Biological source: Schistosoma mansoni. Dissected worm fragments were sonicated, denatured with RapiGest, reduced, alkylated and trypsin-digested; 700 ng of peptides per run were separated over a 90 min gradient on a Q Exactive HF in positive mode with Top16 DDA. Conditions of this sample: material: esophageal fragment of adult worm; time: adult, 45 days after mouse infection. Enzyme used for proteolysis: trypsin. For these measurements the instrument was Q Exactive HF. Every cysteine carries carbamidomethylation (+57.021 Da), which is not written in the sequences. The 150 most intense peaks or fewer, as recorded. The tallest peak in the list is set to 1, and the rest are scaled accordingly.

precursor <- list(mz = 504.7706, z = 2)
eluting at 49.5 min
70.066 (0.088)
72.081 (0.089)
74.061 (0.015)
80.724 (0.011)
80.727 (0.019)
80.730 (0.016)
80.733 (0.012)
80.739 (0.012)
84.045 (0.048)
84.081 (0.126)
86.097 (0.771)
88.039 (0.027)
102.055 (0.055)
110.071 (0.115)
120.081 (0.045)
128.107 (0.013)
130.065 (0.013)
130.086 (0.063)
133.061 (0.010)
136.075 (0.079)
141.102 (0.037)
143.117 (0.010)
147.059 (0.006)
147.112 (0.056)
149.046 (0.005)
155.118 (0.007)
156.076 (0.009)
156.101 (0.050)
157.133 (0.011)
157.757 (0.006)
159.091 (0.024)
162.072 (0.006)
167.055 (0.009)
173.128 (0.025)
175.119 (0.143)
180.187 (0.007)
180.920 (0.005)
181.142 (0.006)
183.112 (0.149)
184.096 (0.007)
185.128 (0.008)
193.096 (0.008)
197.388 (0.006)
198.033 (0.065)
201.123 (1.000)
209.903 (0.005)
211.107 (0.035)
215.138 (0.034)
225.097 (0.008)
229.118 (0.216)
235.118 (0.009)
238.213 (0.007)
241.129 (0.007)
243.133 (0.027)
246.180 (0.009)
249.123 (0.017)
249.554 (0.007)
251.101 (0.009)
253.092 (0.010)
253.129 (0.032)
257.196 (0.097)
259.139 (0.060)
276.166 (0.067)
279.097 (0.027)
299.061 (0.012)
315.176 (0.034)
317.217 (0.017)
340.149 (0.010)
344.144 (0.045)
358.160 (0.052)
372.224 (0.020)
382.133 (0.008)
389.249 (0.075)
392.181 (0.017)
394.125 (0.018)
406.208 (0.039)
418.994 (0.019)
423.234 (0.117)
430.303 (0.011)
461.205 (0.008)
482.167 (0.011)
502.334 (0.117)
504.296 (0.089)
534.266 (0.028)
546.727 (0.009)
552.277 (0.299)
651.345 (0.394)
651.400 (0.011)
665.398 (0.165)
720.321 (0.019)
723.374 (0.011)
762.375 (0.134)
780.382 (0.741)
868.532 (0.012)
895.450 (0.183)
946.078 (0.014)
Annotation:
ion	m/z
y1	175.119
y2	276.166
y3	389.249
y4	502.334
y5	665.398
y7	895.450
b2	229.118
b3	344.144
y2-NH3	259.139
y3-NH3	372.224
b2-H2O	211.107
a2	201.123
int(LT)	215.138
int(DY-CO)	251.101
int(DY)	279.097
int(DYL)	392.181
int(DDY)	394.125
immonium T	74.061
immonium L/I	86.097
immonium D	88.039
immonium Y	136.075
What it could be:
1) LDDYLLTR [firm, 99%]
Monoisotopic mass: 1007.5288 Da
Precursor mass error: -2.1 ppm
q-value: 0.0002
Source protein: Elongation factor 1-beta, putative (A0A3Q0KDY8)
Position in protein: 16-23
Species: Schistosoma mansoni
Measured neutral mass: 1007.527 Da
Probably mixed in: DIEVEFTR, 2+, precursor 504.75. Ions: b3 358.160, y3 423.234, y4 552.277, y5 651.345, y6 780.382